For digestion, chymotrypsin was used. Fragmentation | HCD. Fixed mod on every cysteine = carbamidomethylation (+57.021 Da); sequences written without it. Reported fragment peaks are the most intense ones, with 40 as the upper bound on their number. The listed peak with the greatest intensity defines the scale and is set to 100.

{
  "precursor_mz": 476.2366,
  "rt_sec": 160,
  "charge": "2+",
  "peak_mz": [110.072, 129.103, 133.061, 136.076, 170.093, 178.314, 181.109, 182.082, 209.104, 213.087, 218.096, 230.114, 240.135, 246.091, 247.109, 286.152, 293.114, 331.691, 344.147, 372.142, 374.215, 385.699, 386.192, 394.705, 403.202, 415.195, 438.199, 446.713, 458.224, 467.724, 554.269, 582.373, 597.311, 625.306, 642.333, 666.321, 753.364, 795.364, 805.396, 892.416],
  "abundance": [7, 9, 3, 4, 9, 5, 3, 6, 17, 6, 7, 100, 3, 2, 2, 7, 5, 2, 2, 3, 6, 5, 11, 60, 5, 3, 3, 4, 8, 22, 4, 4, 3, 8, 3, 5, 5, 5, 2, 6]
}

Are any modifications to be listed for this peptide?
No, none.

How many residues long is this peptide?
A total of 7 residues.

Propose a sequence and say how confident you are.
- REERAQY | 0.99

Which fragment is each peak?
y1	182.08
y5	666.32
y6	795.36
b2	286.15
b3	415.20
b5	642.33
b6²⁺	385.70
y2-NH3	293.11
b4-NH3	554.27
b5-NH3	625.31
b6-NH3	753.36
precursor-NH3²⁺	467.72
immonium Y	136.08

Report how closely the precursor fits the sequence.
theoretical_mz=476.2358; error=+1.7 ppm.

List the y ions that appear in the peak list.
y1, y5 and y6.

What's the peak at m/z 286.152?
Ion b2 is the peak at m/z 286.152: the first 2 residues (RE), charge 1+.

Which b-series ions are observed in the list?
b2, b3, b5 and b6.